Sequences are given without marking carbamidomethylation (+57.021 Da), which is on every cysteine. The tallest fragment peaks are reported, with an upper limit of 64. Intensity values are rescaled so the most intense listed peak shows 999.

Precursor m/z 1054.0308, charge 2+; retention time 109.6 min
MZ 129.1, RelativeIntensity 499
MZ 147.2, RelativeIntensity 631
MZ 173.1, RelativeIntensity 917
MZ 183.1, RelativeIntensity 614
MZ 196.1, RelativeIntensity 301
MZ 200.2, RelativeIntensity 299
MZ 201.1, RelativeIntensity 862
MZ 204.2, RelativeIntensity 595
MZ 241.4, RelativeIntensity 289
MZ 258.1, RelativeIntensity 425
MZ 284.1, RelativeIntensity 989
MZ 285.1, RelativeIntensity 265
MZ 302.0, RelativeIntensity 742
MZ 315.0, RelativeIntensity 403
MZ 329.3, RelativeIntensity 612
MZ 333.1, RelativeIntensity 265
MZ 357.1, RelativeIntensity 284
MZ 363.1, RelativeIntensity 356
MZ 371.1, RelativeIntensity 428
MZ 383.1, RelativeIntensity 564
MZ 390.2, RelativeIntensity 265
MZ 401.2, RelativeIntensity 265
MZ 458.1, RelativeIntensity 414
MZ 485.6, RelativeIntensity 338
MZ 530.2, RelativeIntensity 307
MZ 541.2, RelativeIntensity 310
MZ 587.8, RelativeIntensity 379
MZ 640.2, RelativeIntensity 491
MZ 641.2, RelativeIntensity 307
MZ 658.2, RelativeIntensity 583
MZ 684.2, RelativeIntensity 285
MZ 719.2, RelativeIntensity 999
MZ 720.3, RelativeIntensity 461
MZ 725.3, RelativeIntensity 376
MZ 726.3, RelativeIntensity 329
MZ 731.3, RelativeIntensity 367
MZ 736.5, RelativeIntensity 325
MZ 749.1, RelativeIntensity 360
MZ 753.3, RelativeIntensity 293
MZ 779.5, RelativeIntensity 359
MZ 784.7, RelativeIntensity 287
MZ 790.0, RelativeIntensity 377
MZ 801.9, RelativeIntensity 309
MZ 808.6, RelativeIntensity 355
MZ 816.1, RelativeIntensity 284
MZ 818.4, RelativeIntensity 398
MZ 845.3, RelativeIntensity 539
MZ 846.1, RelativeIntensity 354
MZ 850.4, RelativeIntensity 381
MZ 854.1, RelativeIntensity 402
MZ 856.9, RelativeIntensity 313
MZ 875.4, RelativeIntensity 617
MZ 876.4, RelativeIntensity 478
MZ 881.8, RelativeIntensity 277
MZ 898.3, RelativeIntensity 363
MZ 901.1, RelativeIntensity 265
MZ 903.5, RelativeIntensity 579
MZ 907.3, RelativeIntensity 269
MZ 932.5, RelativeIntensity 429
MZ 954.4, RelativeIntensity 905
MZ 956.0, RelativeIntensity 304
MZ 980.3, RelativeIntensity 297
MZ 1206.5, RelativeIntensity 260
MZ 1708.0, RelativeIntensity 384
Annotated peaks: 147.2 (y1 +K); 204.2 (y2 +G); 333.1 (y3 +E); 719.2 (y6 +TRE); 818.4 (y7 +V); 875.4 (y8 +G); 725.3 (y13++); 790.0 (y14++ +E); 854.1 (y15++ +Q); 903.5 (y16++ +V); 201.1 (b2 +SI); 302.0 (b3 +T); 401.2 (b4 +V); 658.2 (b6 +QE); 129.1 (y1-H2O); 183.1 (b2-H2O); 284.1 (b3-H2O); 383.1 (b4-H2O); 753.3 (b7-H2O); 173.1 (a2); 720.3 (y6 isotope)
Assignment: SITVQELMGCLGVTREEGK
Chance of being right: 0.99
Chemical formula: C87H151N25O31S2 | Intensity explained: 44% | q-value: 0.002 | Protein: SPARC-related modular calcium-binding protein 2 (Smoc2, Q8CD91) | Location: 403-421 | Neutral mass: 2106.047 Da

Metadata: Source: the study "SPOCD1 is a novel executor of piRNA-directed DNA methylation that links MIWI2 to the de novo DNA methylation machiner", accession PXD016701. Sample origin: Mus musculus. The proteins underwent trypsin digestion. Peptides were fragmented with HCD and the spectra were recorded on Orbitrap Fusion Lumos. MS2 resolution: low (0.5 m/z tolerance).